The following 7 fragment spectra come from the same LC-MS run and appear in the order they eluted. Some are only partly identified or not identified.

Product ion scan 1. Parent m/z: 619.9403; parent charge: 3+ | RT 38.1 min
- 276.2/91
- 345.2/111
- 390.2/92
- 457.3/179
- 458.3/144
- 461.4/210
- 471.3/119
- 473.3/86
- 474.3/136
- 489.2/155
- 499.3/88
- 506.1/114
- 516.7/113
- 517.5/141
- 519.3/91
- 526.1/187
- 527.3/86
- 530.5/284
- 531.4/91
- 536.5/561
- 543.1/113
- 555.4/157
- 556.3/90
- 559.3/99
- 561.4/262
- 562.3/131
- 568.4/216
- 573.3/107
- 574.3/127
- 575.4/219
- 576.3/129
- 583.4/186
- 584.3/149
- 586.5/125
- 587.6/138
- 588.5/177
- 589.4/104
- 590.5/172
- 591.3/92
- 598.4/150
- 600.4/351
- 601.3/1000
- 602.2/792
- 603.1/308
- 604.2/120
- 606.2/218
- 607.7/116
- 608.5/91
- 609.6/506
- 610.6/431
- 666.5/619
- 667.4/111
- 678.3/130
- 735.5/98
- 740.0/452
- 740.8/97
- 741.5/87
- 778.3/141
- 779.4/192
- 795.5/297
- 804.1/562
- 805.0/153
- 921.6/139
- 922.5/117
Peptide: SYQM(+15.99)PVRDEESESQR isolated at M+1 [secure]
Molecular formula: C74H117N23O31S; Bond coverage: 8 of 14; Observed mass: 1856.799 Da (M+1 peak); Stretches of unproven order: S1-Y2, P5-V6, R7-E9, S13-R15
What each peak is:
390.2: y3
519.3: y4
526.1: b4
527.3: b4 13C
536.5: y13+++
568.4: y9++
606.2: y5
666.5: y11++
735.5: y6
740.0: y12++
804.1: y13++

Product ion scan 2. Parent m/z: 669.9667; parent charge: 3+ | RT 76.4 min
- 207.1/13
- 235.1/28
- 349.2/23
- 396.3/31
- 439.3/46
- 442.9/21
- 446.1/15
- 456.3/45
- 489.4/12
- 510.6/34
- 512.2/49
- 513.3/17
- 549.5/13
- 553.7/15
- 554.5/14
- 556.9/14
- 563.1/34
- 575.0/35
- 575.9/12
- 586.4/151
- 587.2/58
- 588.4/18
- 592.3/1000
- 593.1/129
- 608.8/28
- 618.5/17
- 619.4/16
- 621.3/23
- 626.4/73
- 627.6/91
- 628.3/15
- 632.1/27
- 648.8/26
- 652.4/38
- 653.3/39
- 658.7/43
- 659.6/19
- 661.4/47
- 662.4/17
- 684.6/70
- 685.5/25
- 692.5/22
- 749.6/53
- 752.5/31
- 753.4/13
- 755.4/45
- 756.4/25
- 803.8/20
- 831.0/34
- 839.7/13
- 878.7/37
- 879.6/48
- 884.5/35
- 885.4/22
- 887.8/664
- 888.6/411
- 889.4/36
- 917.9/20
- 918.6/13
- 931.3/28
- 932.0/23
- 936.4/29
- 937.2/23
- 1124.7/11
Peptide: FSPATHPSEGLEENYC(+57.02)R(+14.02) [probable]
Molecular formula: C86H126N24O30S; Bond coverage: 8 of 16; Observed mass: 2006.878 Da; Stretches of unproven order: P3-H6, P7-L11, C16-R17
What each peak is:
235.1: b2
349.2: y2
512.2: y3
513.3: y3 13C
563.1: b11++
586.4: y15-H2O+++ or y15-NH3+++
592.3: y9++ or y15+++
626.4: y4
627.6: b12++
684.6: y11++
755.4: y5
756.4: y5 13C
884.5: y6
885.4: y6 13C
887.8: y15++
931.3: y16++

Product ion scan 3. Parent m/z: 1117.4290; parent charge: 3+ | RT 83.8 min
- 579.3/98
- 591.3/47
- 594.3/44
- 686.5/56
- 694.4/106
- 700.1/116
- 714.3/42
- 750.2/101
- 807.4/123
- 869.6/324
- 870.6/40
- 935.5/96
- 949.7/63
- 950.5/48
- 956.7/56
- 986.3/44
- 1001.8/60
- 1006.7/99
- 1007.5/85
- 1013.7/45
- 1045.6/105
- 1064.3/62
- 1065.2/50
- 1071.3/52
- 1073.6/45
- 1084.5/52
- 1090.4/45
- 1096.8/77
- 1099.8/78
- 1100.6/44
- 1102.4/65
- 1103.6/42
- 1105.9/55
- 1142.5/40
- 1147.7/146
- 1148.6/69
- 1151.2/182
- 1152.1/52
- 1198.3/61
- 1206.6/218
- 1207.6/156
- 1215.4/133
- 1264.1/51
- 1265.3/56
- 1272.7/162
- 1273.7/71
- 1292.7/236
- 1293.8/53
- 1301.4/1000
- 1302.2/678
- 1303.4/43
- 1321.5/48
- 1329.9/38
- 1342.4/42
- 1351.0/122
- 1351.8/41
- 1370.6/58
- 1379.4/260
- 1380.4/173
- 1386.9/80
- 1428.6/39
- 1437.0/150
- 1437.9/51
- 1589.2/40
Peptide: DTDM(+15.99)DGVGDQC(+71.04)DNC(+57.02)PLEHNPDQLDSDSDR [favoured]
Observed mass: 3349.265 Da
What each peak is:
579.3: y5
594.3: b5
694.4: y6
700.1: y12++
750.2: b7
807.4: y7 or b8
869.6: y15++
935.5: y8
949.7: y16++
1006.7: y17++
1045.6: b18++
1102.4: b19++
1147.7: y10
1148.6: y10 13C
1151.2: y19++ or b20++
1215.4: y20++
1272.7: b22++ or y21++
1301.4: y22++
1321.5: b12-H2O
1351.0: y23++
1379.4: y24++
1386.9: b24++
1437.0: y25++

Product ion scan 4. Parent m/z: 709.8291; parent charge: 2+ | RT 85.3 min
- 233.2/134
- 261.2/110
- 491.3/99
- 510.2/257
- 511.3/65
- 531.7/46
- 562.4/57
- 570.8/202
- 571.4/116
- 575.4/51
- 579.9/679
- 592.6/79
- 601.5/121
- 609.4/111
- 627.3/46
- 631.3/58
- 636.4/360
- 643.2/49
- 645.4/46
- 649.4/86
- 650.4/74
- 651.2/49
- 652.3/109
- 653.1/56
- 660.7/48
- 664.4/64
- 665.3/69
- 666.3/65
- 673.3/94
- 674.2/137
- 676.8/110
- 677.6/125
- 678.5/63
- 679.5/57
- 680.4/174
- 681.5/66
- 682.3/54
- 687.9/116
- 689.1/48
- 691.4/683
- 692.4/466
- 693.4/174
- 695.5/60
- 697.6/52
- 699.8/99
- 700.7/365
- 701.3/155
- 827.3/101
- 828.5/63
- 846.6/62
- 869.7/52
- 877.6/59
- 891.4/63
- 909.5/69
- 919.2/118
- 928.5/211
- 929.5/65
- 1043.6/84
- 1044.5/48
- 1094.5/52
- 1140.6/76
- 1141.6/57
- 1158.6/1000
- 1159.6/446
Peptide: FLN(+0.98)DTM(+15.99)AVYEAK [probable]
Molecular formula: C63H95N13O22S; Bond coverage: 8 of 11; Observed mass: 1417.644 Da; Stretches of unproven order: Y9-K12
What each peak is:
233.2: a2
261.2: b2
491.3: b4
510.2: y4
511.3: y4 13C
570.8: y10-H2O++
575.4: b5-NH3
579.9: y10++
609.4: y5
636.4: y11++
680.4: y6
681.5: y6 13C
700.7: prec-H2O++
827.3: y7
828.5: y7 13C
891.4: b8-H2O
909.5: b8
928.5: y8
929.5: y8 13C
1043.6: y9
1140.6: y10-H2O
1158.6: y10
1159.6: y10 13C

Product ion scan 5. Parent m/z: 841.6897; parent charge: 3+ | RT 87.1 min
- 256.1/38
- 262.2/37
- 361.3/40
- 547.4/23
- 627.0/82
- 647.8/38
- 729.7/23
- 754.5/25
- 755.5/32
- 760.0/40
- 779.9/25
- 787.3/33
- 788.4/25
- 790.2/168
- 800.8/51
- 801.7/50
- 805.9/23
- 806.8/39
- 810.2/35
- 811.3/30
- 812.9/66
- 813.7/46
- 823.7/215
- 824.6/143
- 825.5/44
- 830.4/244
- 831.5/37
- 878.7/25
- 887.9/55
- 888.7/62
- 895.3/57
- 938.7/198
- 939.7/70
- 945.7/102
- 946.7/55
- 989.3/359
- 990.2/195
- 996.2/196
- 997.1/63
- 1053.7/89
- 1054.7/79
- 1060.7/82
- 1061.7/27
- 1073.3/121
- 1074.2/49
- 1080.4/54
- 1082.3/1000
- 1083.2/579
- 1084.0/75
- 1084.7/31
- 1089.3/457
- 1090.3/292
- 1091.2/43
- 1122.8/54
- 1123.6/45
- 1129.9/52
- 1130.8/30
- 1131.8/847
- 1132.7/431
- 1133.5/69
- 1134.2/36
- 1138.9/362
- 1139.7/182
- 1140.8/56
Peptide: unidentified
Observed mass: 2522.047 Da

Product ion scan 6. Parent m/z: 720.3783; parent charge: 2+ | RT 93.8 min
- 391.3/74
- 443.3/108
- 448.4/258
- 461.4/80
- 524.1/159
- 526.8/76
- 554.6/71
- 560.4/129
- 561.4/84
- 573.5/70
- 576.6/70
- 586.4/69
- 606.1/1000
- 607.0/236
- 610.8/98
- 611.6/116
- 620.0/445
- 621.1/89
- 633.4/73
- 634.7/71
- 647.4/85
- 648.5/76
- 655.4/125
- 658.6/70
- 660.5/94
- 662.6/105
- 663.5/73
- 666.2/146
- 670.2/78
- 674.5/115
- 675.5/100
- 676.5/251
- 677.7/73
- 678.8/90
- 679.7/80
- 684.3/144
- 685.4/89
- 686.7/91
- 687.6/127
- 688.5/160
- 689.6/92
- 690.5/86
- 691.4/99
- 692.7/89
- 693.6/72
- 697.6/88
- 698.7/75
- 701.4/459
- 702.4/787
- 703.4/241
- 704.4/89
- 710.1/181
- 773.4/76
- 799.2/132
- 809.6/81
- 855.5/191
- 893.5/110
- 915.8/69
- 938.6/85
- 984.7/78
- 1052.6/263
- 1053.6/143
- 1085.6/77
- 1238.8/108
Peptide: SLSVNEM(+15.99)TLSTLK isolated at M+1 [secure]
Molecular formula: C60H107N15O23S; Bond coverage: 8 of 12; Observed mass: 1438.742 Da (M+1 peak); Stretches of unproven order: T8-L9, S10-K13
What each peak is:
448.4: y4
576.6: y10++
620.0: y11++
662.6: y6
676.5: y12++
809.6: y7
938.6: y8
1052.6: y9
1053.6: y9 13C
1238.8: y11

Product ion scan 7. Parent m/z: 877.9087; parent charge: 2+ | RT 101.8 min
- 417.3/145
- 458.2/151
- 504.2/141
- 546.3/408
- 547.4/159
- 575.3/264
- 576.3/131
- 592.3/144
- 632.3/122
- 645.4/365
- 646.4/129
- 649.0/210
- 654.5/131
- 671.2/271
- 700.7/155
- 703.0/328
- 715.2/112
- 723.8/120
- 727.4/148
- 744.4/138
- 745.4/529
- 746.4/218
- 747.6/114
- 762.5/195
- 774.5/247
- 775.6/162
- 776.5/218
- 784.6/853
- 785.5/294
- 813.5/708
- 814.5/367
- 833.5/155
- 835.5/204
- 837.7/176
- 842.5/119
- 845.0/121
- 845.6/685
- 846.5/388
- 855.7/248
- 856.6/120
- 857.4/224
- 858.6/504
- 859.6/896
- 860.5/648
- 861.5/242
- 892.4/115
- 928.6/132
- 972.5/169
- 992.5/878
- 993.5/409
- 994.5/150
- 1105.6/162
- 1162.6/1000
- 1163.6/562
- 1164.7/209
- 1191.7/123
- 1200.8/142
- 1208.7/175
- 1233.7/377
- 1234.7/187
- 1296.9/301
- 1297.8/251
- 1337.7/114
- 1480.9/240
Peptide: GEYGNAGIM(+15.99)AEVEELR isolated at M+1 [secure]
Molecular formula: C73H116N20O28S; Bond coverage: 11 of 15; Observed mass: 1753.803 Da (M+1 peak); Stretches of unproven order: G1-E2, G4-N5, E14-R16
What each peak is:
417.3: y3
504.2: b5-NH3
546.3: y4
547.4: y4 13C
575.3: b6-NH3
576.3: b6-NH3 13C
592.3: b6
632.3: b7-NH3
645.4: y5
646.4: y5 13C
703.0: y13++
744.4: b8-H2O
745.4: b8-NH3
746.4: b8-NH3 13C
762.5: b8
774.5: y6
775.6: y6 13C
784.6: y14++
845.6: y7
846.5: y7 13C
892.4: b9-NH3
992.5: y8
993.5: y8 13C
1105.6: y9
1162.6: y10
1163.6: y10 13C
1208.7: b12
1233.7: y11
1234.7: y11 13C
1337.7: b13

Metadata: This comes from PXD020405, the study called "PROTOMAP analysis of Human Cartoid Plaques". The sample derives from Homo sapiens. Sample conditions: material: carotid atherosclerotic plaque tissue; clinical group: carotid atherosclerosis; method: SDS-PAGE in-gel tryptic digest, label-free LC-MS/MS; fraction: gel band 5. Protease used: trypsin. Precursor fragmentation: CID. Fragments were measured at unit resolution, so match them within 0.5 m/z.